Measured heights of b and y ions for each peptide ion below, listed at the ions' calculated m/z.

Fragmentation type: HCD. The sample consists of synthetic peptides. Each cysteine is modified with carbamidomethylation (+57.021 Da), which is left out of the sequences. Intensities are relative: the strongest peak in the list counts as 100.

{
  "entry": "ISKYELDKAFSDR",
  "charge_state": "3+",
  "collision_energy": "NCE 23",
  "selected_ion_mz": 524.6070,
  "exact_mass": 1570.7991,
  "MZ": [175.1190,201.1234,298.1454,329.2183,362.1928,377.1779,419.7063,425.2213,476.2484,489.2687,492.2816,524.2463,524.7873,540.7697,595.2834,598.3215,621.3243,622.3013,686.3488,699.3510,723.3784,729.8648,734.4083,838.4053,849.4352,977.5302],
  "intensity": [11,14,3,2,16,9,4,2,10,12,2,38,44,10,29,4,6,50,54,9,3,100,2,2,9,2],
  "annotation": ["y1","b2","y5++","b3","y6++","y3","y7++","b7++","y8++","b8++","b4","y4","b9++","y9++","y5","b10++","b5","y10++","y11++","b12++","y6","y12++","b6","y7","b7","b8"]
}

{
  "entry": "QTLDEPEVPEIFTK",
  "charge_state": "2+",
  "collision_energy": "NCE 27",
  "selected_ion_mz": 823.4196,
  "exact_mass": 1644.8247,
  "MZ": [147.1128,230.1135,248.1605,343.1976,395.2289,458.2245,508.3130,530.2897,587.2672,637.3555,734.4083,813.3625,833.4767,912.4309,962.5193,1059.5721,1188.6146,1303.6416,1416.7257,1517.7733],
  "intensity": [5,29,12,8,18,10,10,29,18,3,82,2,12,5,5,100,13,17,13,1],
  "annotation": ["y1","b2","y2","b3","y3","b4","y4","y9++","b5","y5","y6","b7","y7","b8","y8","y9","y10","y11","y12","y13"]
}

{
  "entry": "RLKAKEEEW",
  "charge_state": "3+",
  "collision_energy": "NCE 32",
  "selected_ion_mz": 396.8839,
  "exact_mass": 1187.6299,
  "MZ": [205.0972,235.1659,270.1924,299.2134,363.7347,398.2874,428.2560,469.3245,492.7773,597.4195,726.4621,855.5047],
  "intensity": [100,13,40,42,36,51,73,54,92,52,27,8],
  "annotation": ["y1","b4++","b2","b5++","b6++","b3","b7++","b4","b8++","b5","b6","b7"]
}

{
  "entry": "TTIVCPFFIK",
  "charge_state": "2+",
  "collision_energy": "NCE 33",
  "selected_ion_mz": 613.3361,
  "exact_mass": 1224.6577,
  "MZ": [147.1128,203.1026,260.1969,316.1867,406.2122,407.2653,415.2551,455.7464,554.3337,651.3865,811.4171,910.4855,1023.5696,1124.6173],
  "intensity": [13,56,11,17,9,20,5,3,7,91,92,100,55,5],
  "annotation": ["y1","b2","y2","b3","y6++","y3","b4","y7++","y4","y5","y6","y7","y8","y9"]
}

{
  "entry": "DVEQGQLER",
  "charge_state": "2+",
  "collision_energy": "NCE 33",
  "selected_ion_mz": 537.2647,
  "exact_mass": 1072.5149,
  "MZ": [175.1190,215.1026,304.1616,344.1452,365.6957,417.2456,430.2170,472.2038,545.3042,602.3256,730.3842,859.4268],
  "intensity": [22,50,24,12,2,29,1,1,12,100,64,82],
  "annotation": ["y1","b2","y2","b3","y6++","y3","y7++","b4","y4","y5","y6","y7"]
}

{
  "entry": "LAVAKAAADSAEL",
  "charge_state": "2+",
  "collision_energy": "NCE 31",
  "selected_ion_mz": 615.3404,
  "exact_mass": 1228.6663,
  "MZ": [132.1019,185.1284,261.1445,284.1969,332.1816,355.2340,406.2372,449.7533,483.3289,485.2718,554.3661,625.4032,696.4403,811.4672,875.4469,898.4993,946.4840,969.5364,1045.5524,1098.5790],
  "intensity": [42,100,33,33,6,14,6,20,11,5,23,28,19,27,11,44,20,58,14,20],
  "annotation": ["y1","b2","y2","b3","y3","b4","b9++","b10++","b5","b11++","b6","b7","b8","b9","y9","b10","y10","b11","y11","b12"]
}

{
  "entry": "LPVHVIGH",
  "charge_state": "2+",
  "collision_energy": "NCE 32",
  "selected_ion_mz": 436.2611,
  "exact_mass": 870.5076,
  "MZ": [156.0768,211.1441,213.0982,281.6584,326.1823,331.1927,379.7190,425.2507,447.2714,546.3398,562.3096,661.3780,716.4454,758.4308],
  "intensity": [100,24,38,53,34,13,69,32,7,12,53,18,4,13],
  "annotation": ["y1","b2","y2","y5++","y3","y6++","y7++","y4","b4","b5","y5","y6","b7","y7"]
}

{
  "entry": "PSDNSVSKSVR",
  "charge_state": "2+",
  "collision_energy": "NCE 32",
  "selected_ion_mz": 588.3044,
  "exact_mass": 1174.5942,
  "MZ": [175.1190,185.0921,300.1190,361.2194,414.1619,438.7485,489.3144,496.2620,539.7780,576.3464,675.4148,762.4468,876.4897,991.5167,1078.5487],
  "intensity": [32,28,29,31,24,35,19,37,100,62,48,39,35,67,63],
  "annotation": ["y1","b2","b3","y3","b4","y8++","y4","y9++","y10++","y5","y6","y7","y8","y9","y10"]
}

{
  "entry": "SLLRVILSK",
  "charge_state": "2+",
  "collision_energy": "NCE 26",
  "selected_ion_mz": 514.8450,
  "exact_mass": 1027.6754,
  "MZ": [147.1128,201.1234,234.1448,285.1921,314.2074,341.7342,347.2289,398.2762,414.7869,441.7922,460.3130,470.3085,471.3289,559.3813,569.3770,682.4610,715.4825,795.5451,828.5665,882.5771],
  "intensity": [58,15,100,2,2,7,34,4,10,6,6,7,5,5,13,52,5,98,13,55],
  "annotation": ["y1","b2","y2","b5++","b3","b6++","y3","b7++","y7++","b8++","y4","b4","y8++","y5","b5","b6","y6","b7","y7","b8"]
}

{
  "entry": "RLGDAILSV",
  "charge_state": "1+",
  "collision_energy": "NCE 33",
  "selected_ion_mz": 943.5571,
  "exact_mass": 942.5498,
  "MZ": [270.1924,327.2139,442.2408,513.2780,626.3621,739.4461,826.4781],
  "intensity": [4,4,100,8,6,8,8],
  "annotation": ["b2","b3","b4","b5","b6","b7","b8"]
}

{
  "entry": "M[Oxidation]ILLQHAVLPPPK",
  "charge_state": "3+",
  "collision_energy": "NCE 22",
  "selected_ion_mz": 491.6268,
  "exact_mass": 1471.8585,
  "MZ": [147.1128,219.6392,244.1656,261.1267,341.2183,374.2108,376.7098,412.2284,429.7634,438.2711,461.7626,487.2949,493.7927,518.3046,550.3348,551.3552,566.8310,606.8768,615.3535,650.4236,663.4188,721.4607,858.5196,922.5179],
  "intensity": [1,2,2,17,4,9,6,10,9,21,9,2,7,6,30,11,4,100,4,9,11,5,2,2],
  "annotation": ["y1","y4++","y2","b2","y3","b3","b6++","b7++","y8++","y4","b8++","b4","y9++","b9++","y10++","y5","b10++","y11++","b5","y6","y12++","y7","y8","b8"]
}